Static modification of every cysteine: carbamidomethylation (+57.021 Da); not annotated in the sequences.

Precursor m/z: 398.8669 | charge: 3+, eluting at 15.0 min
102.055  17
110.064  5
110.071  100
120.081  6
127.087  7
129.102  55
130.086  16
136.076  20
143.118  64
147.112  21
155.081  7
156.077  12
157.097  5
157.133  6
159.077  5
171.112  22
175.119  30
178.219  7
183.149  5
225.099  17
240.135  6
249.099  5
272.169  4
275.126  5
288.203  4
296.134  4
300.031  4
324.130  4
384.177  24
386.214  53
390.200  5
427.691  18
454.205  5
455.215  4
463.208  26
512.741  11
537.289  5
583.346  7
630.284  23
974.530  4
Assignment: GLVASHEDPNR, 99%
PTMs: none; Elemental formula: C49H79N17O18; Calculated monoisotopic mass: 1193.5789 Da; Mass error: -0.0 ppm; Explained intensity: 65%; Cleavages seen: 7 of 10; Neutral mass: 1193.579 Da; Specificity: one end was not made by the enzyme; Order not fixed by the main ion series: G1-L2, E7-D8, P9-N10
Assigned peaks:
m/z 102.055: imm(E)
m/z 110.071: imm(H)
m/z 143.118: a2
m/z 159.077: internal AS
m/z 171.112: b2
m/z 175.119: y1
m/z 225.099: internal SH
m/z 296.134: internal ASH
m/z 384.177: y6(2+)
m/z 386.214: y3
m/z 427.691: y7(2+)
m/z 454.205: y8-H2O(2+)
m/z 463.208: y8(2+)
m/z 512.741: y9(2+)
m/z 630.284: y5

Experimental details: Sample conditions: run type: standard; material: synthetic tryptic peptide pool. Instrument: Orbitrap Fusion ETD, HCD. No biological sample was used; the peptides were synthesised.